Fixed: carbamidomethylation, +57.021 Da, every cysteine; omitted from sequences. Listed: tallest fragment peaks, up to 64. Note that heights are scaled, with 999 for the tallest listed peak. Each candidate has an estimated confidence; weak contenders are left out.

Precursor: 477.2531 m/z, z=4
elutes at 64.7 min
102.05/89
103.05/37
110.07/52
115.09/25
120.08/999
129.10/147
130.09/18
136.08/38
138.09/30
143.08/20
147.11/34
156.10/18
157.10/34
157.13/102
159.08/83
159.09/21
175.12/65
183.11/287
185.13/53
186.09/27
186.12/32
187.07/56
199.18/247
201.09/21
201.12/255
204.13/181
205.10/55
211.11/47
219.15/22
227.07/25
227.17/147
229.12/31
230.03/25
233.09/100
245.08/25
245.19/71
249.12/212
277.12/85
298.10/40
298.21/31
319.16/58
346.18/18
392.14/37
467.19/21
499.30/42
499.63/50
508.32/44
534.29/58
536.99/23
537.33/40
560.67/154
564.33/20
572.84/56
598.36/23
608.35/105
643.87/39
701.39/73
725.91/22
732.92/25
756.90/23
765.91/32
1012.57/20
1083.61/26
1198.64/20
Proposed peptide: EVFEDAAEIRLVSKDGK - firm, 99%
Calculated mass: 1904.9844 Da | Precursor neutral mass: 1904.983 Da
Fragment annotation: 147.11 [y1] | 204.13 [y2] | 319.16 [y3] | 534.29 [y5] | 508.32 [y9^2] | 572.84 [y10^2] | 608.35 [y11^2] | 643.87 [y12^2] | 701.39 [y13^2] | 765.91 [y14^2] | 229.12 [b2] | 129.10 [y1-18] | 130.09 [y1-17] | 186.12 [y2-18] | 756.90 [y14-18^2] | 211.11 [b2-18] | 102.05 [a1] | 201.12 [a2] | 115.09 [internal AA-28] | 143.08 [internal AA] | 159.08 [internal DA-28] | 187.07 [internal DA] | 201.09 [internal AE] | 227.07 [internal ED-18] | 245.08 [internal ED] | 249.12 [internal FE-28] | 277.12 [internal FE] | 392.14 [internal FED] | 120.08 [imm. F]

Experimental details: Species sampled: Homo sapiens. Recorded for this sample: strain: HEK293T; material: cells, streptavidin pull-down of biotinylated proteins; treatment: biotin; dose: 500 µM biotin; time: 3 h biotin labelling; medium: DMEM with 10% fetal bovine serum. The digestion used trypsin. The instrument was LTQ Orbitrap Velos, and the fragmentation method was HCD.